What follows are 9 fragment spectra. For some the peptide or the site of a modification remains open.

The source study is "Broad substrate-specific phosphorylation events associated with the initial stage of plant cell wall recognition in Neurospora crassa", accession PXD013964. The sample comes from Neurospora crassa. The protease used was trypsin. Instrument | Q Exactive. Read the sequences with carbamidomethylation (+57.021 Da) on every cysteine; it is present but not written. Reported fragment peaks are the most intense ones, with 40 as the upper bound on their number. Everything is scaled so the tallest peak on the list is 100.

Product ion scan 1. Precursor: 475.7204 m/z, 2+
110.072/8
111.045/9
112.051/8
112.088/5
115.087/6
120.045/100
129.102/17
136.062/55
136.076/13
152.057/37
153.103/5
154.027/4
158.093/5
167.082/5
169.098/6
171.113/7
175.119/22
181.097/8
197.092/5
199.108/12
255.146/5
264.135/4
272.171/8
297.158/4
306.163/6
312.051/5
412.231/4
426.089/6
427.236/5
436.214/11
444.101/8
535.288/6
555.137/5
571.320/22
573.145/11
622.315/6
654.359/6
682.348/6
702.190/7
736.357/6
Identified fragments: 112.088 is immonium R-NH3, 154.027 is a1, 158.093 is y1-NH3, 175.119 is y1, 255.146 is y2-NH3, 272.171 is y2
Leading candidate: T[+79.9663]LESAPPR (very low) / TLES[+79.9663]APPR (very low)
Localization is not certain.
Precursor neutral mass: 949.426 Da

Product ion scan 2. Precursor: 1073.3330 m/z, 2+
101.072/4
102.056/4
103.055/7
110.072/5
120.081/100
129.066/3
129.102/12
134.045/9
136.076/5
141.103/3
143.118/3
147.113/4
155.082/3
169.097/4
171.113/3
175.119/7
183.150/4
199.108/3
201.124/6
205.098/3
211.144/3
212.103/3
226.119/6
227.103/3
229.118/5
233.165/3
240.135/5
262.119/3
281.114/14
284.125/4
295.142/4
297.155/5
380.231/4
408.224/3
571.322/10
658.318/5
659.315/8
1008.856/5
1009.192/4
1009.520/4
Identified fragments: none
Leading candidate: unidentified
Precursor neutral mass: 2144.651 Da

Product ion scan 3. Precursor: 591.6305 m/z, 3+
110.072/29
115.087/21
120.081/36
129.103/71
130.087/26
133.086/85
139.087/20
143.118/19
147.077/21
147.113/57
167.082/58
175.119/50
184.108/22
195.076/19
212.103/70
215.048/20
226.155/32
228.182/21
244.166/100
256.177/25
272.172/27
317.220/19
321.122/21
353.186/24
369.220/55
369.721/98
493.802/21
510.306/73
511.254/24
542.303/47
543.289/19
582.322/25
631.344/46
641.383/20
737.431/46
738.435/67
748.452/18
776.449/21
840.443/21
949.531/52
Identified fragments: none
Leading candidate: unidentified
Precursor neutral mass: 1771.870 Da

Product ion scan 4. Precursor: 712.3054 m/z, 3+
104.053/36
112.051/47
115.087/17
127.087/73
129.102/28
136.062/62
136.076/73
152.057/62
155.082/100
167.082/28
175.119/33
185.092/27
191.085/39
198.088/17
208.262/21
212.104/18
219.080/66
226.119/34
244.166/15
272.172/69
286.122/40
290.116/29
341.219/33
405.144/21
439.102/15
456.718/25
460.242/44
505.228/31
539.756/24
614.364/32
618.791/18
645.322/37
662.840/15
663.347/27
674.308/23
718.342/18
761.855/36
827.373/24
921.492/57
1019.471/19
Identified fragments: 104.053 is immonium M, 136.076 is immonium Y, 175.119 is y1, 272.172 is y2, 718.342 is y12 2+, 921.492 is y8-H3PO4, 1019.471 is y8
Leading candidate: EMPVY[+79.9663]PVGYQTT[+79.9663]SHLPR (very low) / EMPVY[+79.9663]PVGYQT[+79.9663]TSHLPR (very low) / EMPVY[+79.9663]PVGYQTTS[+79.9663]HLPR (very low)
Localization is not certain.
Precursor neutral mass: 2133.894 Da

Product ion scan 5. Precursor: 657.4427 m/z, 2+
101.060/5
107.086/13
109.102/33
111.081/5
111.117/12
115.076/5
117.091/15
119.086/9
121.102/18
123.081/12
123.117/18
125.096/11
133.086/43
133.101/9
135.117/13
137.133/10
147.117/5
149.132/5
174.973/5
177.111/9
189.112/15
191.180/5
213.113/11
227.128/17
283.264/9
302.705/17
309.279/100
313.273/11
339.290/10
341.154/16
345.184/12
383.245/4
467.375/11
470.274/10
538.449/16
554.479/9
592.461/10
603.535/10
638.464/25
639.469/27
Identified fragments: none
Leading candidate: none found
Precursor neutral mass: 1312.871 Da

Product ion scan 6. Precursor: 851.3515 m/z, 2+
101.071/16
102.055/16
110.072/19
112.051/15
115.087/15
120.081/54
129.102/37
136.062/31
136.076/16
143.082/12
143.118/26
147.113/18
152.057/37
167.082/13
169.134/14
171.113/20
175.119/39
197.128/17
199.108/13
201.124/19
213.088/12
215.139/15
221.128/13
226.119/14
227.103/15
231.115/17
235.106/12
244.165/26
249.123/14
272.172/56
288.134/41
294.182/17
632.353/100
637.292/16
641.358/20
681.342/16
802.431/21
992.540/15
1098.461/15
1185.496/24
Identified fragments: 120.081 is immonium F, 175.119 is y1, 221.128 is a2, 231.115 is b2-H2O, 249.123 is b2, 288.134 is b3-H2O, 637.292 is y7, 1098.461 is y12-H3PO4, 1185.496 is y13-H3PO4
Leading candidate: FTGISGGMS[+79.9663]FSSGSSGR (moderate)
Precursor neutral mass: 1700.688 Da

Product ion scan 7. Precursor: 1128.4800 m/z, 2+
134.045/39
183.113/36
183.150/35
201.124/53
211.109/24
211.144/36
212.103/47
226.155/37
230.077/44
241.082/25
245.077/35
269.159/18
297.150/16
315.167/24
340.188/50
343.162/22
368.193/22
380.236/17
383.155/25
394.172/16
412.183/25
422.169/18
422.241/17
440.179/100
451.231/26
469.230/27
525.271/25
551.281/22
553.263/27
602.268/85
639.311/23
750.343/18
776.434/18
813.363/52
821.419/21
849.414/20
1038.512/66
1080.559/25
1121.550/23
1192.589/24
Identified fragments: none
Leading candidate: unknown
Precursor neutral mass: 2254.945 Da

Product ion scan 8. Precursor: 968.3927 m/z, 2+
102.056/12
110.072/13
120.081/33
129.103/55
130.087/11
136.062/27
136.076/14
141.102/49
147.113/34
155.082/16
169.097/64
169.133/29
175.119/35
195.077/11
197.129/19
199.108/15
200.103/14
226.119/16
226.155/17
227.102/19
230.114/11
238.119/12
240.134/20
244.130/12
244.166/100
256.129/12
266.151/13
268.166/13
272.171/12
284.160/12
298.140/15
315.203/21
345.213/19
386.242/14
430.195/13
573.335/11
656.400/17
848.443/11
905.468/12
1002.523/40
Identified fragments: none
Leading candidate: no reliable match
Precursor neutral mass: 1934.771 Da

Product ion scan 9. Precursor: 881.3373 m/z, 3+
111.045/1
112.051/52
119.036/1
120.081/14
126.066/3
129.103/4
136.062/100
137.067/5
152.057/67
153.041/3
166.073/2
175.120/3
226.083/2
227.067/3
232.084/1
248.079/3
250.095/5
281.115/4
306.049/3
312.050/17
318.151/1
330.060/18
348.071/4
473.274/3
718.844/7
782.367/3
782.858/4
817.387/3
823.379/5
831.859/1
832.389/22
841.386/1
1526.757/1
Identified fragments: none
Leading candidate: no peptide assigned
Precursor neutral mass: 2640.990 Da